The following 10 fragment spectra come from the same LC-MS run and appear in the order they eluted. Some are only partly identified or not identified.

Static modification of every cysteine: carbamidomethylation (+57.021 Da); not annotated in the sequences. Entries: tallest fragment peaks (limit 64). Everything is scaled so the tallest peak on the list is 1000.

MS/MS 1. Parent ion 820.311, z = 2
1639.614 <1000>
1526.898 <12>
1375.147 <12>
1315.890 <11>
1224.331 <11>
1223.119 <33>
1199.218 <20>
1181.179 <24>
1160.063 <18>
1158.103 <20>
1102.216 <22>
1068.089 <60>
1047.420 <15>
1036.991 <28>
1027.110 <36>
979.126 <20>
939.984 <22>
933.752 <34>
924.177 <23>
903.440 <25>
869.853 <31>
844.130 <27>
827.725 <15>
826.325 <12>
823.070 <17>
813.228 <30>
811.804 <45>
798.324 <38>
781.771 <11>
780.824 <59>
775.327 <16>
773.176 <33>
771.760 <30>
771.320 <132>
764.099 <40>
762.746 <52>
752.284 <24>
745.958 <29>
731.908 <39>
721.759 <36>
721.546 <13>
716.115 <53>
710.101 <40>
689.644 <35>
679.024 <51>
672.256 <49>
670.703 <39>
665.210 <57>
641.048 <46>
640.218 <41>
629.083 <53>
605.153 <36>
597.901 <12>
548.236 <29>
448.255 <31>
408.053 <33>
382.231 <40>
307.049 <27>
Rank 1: RGSGS[Phospho]DQES[Phospho]QSVSR
Conf.: 20%
Other possibilities: RGS[Phospho]GSDQES[Phospho]QSVSR - 15%; RGSGS[Phospho]DQESQS[Phospho]VSR - 5%; RGSGS[Phospho]DQESQSVS[Phospho]R - 5%; something unlisted - 55%
The site of the modification is ambiguous.
Precursor neutral mass: 1638.607 Da
Matched peaks under the best match:
- 448.255: y4
- 640.218: b6
- 771.320: precursor-H3PO4 2+
- 811.804: precursor-NH3 2+
- 1639.614: precursor

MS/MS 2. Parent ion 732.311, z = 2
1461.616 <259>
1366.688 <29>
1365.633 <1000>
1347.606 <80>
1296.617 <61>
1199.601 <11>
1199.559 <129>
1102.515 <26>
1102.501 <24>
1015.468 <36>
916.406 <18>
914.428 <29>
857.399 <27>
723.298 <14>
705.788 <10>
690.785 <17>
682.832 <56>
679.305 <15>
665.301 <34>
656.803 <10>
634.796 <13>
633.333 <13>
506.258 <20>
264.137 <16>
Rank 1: S[Phospho]PPSTGSTYGSSQK
Conf.: 99%
Matched intensity: 18%; Source protein: Thyroid hormone receptor-associated protein 3 (THRAP3, Q9Y2W1); Precursor neutral mass: 1462.607 Da
Matched peaks:
- 264.137: b3-H3PO4
- 506.258: y5
- 723.298: precursor-H2O 2+
- 857.399: y8
- 914.428: y9
- 1015.468: y10
- 1102.501: y11
- 1199.559: y12
- 1296.617: y13

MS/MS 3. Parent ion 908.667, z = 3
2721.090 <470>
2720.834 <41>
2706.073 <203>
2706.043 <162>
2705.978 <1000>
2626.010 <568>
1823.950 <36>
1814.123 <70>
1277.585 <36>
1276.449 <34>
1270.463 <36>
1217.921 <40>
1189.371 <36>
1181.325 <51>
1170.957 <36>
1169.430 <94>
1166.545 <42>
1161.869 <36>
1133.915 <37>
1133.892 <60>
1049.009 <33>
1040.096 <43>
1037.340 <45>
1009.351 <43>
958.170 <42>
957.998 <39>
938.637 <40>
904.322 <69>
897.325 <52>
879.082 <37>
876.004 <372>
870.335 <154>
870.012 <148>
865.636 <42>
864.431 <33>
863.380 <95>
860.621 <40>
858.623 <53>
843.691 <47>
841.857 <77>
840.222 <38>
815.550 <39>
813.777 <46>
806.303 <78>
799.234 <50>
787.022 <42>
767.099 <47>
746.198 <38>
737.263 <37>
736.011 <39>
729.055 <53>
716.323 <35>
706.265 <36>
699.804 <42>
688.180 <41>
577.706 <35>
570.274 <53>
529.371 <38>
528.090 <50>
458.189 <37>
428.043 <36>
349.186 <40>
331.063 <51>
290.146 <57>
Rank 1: EGEAAGGDHETEST[Phospho]S[Phospho]DKETDIDDR
Conf.: 15%
Other possibilities: EGEAAGGDHETES[Phospho]TS[Phospho]DKETDIDDR - 10%; EGEAAGGDHET[Phospho]ESTS[Phospho]DKETDIDDR - 10%; EGEAAGGDHET[Phospho]ES[Phospho]TSDKETDIDDR - 5%; something unlisted - 60%
The site of the modification is ambiguous.
Precursor neutral mass: 2722.979 Da
Matched peaks under the best match:
- 290.146: y2
- 458.189: b5
- 716.323: y6-H2O
- 806.303: b9-H2O
- 863.380: y7
- 876.004: precursor-H3PO4 3+
- 1037.340: b19-H2O 2+
- 1133.915: y19 2+
- 1169.430: y20 2+
- 1217.921: b22 2+
- 1270.463: b13

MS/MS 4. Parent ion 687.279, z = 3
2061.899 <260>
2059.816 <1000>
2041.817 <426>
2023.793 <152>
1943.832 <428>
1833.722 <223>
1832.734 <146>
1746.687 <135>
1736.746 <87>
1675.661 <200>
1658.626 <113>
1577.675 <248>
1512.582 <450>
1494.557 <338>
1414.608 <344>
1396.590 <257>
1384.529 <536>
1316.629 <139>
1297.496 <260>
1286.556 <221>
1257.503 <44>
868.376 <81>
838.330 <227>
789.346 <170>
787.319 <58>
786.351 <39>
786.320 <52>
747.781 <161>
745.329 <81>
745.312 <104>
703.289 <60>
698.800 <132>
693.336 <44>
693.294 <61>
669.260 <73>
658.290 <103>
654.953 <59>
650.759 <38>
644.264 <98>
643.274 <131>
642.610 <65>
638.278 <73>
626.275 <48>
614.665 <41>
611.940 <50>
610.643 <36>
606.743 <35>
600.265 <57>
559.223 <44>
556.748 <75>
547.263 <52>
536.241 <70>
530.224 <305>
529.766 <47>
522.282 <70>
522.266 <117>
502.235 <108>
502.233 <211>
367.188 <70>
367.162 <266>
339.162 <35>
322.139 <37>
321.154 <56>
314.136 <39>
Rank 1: EPSAYQSSTRS[Phospho]PS[Phospho]PYSR
Conf.: 75%
Other possibilities: EPSAYQSST[Phospho]RSPS[Phospho]PYSR - 20%
The site of the modification is ambiguous.
Source protein: Cyclin-dependent kinase 12 (CDK12, Q9NYV4); Precursor neutral mass: 2058.815 Da
Matched peaks under the best match:
- 314.136: b3
- 322.139: internal SAY
- 367.162: b4-H2O
- 522.266: y4
- 530.224: b5-H2O
- 556.748: y9-H3PO4 2+
- 600.265: y10-H3PO4 2+
- 644.264: y16 3+
- 658.290: b6-H2O
- 745.312: b7-H2O
- 786.320: y6
- 789.346: y13-H3PO4 2+
- 838.330: y13 2+
- 868.376: y15-H3PO4 2+
- 1286.556: y11-H3PO4
- 1297.496: y10
- 1384.529: y11
- 1414.608: y12-H3PO4
- 1512.582: y12
- 1577.675: y13-H3PO4
- 1658.626: y13-NH3
- 1675.661: y13
- 1746.687: y14
- 1833.722: y15
- 2059.816: precursor

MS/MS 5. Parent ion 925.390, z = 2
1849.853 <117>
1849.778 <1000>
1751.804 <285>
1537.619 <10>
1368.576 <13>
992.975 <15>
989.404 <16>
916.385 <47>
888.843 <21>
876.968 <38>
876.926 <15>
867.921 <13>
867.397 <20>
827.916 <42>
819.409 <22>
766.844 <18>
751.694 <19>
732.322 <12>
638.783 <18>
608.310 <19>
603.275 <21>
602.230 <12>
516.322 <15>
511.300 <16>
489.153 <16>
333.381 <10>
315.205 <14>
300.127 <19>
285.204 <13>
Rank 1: KRPEPSSDY[Phospho]DLS[Phospho]PAK
Conf.: 60%
Other possibilities: KRPEPSS[Phospho]DYDLS[Phospho]PAK - 15%; KRPEPS[Phospho]SDYDLS[Phospho]PAK - 10%; something unlisted - 15%
The site of the modification is ambiguous.
Source protein: BCL-6 corepressor (BCOR, Q6W2J9); Precursor neutral mass: 1848.765 Da
Matched peaks under the best match:
- 285.204: b2
- 315.205: y3
- 511.300: b4
- 916.385: precursor-H2O 2+
- 1368.576: b11
- 1849.778: precursor

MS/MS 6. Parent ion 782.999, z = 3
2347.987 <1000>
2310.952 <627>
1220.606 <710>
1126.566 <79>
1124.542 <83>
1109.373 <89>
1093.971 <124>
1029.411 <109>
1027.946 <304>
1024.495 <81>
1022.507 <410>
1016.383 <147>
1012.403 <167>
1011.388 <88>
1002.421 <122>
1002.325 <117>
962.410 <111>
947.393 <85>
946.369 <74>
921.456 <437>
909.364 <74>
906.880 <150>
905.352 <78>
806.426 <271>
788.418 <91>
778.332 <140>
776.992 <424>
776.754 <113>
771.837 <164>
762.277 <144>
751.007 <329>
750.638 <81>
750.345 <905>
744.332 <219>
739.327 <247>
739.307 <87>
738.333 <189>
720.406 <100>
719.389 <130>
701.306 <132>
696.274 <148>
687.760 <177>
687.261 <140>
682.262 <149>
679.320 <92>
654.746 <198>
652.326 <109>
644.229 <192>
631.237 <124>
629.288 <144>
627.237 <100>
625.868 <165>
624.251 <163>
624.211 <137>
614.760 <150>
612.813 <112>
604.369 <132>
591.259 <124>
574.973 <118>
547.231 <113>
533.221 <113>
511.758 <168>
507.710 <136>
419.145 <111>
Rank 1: EYIEHCNT[Phospho]PTTDSDSSIAVK
Conf.: 99%
Matched intensity: 43%; Source protein: Protein kintoun (DNAAF2, Q9NVR5); Precursor neutral mass: 2345.975 Da
Matched peaks:
- 419.145: internal TDSD
- 511.758: y10 2+
- 604.369: y6
- 652.326: y13-H3PO4 2+
- 654.746: b10-NH3 2+
- 701.306: y13 2+
- 719.389: y7
- 750.345: precursor-H3PO4 3+
- 762.277: b12-H2O 2+
- 776.992: precursor-H2O 3+
- 788.418: y8-H2O
- 806.426: y8
- 906.880: y16 2+
- 921.456: y9
- 946.369: b7
- 962.410: y17-H2O 2+
- 1002.421: b18-H3PO4 2+
- 1022.507: y10
- 1027.946: y18 2+
- 1029.411: b8-H3PO4
- 1109.373: b8-H2O
- 1220.606: y12

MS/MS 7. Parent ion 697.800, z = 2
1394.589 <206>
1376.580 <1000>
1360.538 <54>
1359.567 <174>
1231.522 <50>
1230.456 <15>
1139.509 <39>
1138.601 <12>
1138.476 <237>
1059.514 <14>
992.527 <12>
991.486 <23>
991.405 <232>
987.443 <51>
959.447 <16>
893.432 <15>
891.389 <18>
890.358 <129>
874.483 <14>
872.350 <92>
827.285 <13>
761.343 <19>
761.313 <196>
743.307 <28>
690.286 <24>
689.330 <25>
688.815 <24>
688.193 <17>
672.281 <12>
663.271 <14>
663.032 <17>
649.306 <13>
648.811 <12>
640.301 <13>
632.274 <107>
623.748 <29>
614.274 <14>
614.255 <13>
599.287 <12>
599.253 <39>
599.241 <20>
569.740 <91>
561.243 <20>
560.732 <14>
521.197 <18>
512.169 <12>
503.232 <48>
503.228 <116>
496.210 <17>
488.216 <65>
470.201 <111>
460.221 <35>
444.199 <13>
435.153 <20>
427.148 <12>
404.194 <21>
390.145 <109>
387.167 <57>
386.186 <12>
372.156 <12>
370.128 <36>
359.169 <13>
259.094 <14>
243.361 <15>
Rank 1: QQFTEEEIY[Phospho]K
Conf.: 99%
Matched intensity: 47%; Source protein: RNA polymerase II-associated factor 1 homolog (PAF1, Q8N7H5); Precursor neutral mass: 1393.585 Da
Matched peaks:
- 259.094: internal EE
- 372.156: y5-H2O 2+
- 386.186: b3-H2O
- 387.167: b3-NH3
- 390.145: y2
- 404.194: b3
- 488.216: b4-NH3
- 496.210: y7 2+
- 503.228: y3
- 560.732: y8-H2O 2+
- 569.740: y8 2+
- 614.255: y4-H2O
- 632.274: y4
- 648.811: precursor-H3PO4 2+
- 649.306: precursor-H3PO4 2+ isotope
- 743.307: y5-H2O
- 761.313: y5
- 872.350: y6-H2O
- 890.358: y6
- 987.443: b8-H2O
- 991.405: y7
- 1138.476: y8
- 1394.589: precursor

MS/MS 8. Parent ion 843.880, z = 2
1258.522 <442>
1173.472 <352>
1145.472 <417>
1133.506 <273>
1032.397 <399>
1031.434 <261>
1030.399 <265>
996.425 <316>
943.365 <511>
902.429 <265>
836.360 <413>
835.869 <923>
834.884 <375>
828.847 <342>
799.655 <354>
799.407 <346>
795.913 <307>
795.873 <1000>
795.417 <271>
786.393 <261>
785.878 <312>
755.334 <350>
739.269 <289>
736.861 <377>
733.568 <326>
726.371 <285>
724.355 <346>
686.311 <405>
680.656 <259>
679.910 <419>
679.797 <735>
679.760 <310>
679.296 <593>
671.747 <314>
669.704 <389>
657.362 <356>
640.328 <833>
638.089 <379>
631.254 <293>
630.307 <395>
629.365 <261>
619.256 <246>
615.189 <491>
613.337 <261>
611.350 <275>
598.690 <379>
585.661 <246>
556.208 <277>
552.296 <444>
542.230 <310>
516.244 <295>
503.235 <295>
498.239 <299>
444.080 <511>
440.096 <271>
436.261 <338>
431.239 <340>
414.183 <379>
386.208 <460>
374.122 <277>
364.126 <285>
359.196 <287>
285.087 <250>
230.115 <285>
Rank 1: AASSLNLSNGETES[Phospho]VK
Conf.: 55%
Other possibilities: AASSLNLSNGET[Phospho]ESVK - 25%; AASSLNLS[Phospho]NGETESVK - 10%
The site of the modification is ambiguous.
Source protein: Mitogen-activated protein kinase kinase kinase kinase 4 (MAP4K4, O95819); Precursor neutral mass: 1685.745 Da
Matched peaks under the best match:
- 230.115: b3
- 542.230: y4
- 629.365: a7
- 640.328: b7-NH3
- 657.362: b7
- 726.371: b8-H2O
- 834.884: precursor-H2O 2+
- 943.365: y8
- 1030.399: y9

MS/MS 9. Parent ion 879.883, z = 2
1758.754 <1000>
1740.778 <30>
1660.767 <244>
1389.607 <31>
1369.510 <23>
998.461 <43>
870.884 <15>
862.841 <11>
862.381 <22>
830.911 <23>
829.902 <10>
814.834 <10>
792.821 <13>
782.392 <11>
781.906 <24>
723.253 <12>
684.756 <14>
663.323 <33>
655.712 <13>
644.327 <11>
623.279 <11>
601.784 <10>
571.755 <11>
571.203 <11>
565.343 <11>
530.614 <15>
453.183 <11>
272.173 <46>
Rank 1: IYLESEHGS[Phospho]PLT[Phospho]PR
Conf.: 55%
Other possibilities: IYLES[Phospho]EHGSPLT[Phospho]PR - 35%
The site of the modification is ambiguous.
Source protein: BCL11 transcription factor A (BCL11A, Q9H165); Precursor neutral mass: 1757.751 Da
Matched peaks under the best match:
- 272.173: y2
- 453.183: y3
- 565.343: y5-H3PO4
- 571.755: y10-H3PO4 2+
- 663.323: y5
- 792.821: b13 2+
- 814.834: y13-NH3 2+
- 870.884: precursor-H2O 2+
- 998.461: b9-H3PO4
- 1369.510: y11
- 1389.607: b12-H3PO4
- 1758.754: precursor

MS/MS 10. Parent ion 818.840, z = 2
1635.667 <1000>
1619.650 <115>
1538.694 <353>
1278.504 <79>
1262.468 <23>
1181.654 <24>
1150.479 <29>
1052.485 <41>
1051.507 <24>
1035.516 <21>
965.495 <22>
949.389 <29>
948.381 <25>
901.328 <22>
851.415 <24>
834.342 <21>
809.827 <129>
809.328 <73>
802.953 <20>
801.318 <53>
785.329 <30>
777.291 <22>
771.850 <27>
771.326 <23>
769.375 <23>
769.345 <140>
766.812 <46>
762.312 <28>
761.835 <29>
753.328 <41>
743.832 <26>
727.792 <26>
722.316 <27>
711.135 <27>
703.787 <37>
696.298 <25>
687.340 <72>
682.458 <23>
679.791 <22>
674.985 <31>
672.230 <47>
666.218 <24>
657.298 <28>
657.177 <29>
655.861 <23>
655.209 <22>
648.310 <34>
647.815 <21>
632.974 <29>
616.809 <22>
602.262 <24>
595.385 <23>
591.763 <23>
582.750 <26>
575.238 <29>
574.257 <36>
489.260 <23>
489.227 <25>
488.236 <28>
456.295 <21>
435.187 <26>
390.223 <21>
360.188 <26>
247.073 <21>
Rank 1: NMIENSYLSDNT[Phospho]R
Conf.: 65%
Other possibilities: NMIENSYLS[Phospho]DNTR - 30%
The site of the modification is ambiguous.
Source protein: Rho GTPase-activating protein 5 (ARHGAP5, Q13017); Precursor neutral mass: 1635.665 Da
Matched peaks under the best match:
- 574.257: y5-H3PO4
- 575.238: y9 2+
- 602.262: b5
- 655.209: y5-NH3
- 672.230: y5
- 687.340: y6-H3PO4
- 696.298: y11 2+
- 785.329: y6
- 809.827: precursor-H2O 2+
- 834.342: b7-H2O
- 948.381: y7
- 949.389: y7 isotope
- 1052.485: b9
- 1150.479: b10-NH3
- 1278.504: y10

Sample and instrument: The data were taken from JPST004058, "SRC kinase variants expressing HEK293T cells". The sample material stems from Homo sapiens. Recorded for this sample: strain: HEK293T; material: cell lysate; extract: TiO2 phosphopeptide enrichment. Proteolytic enzyme: trypsin.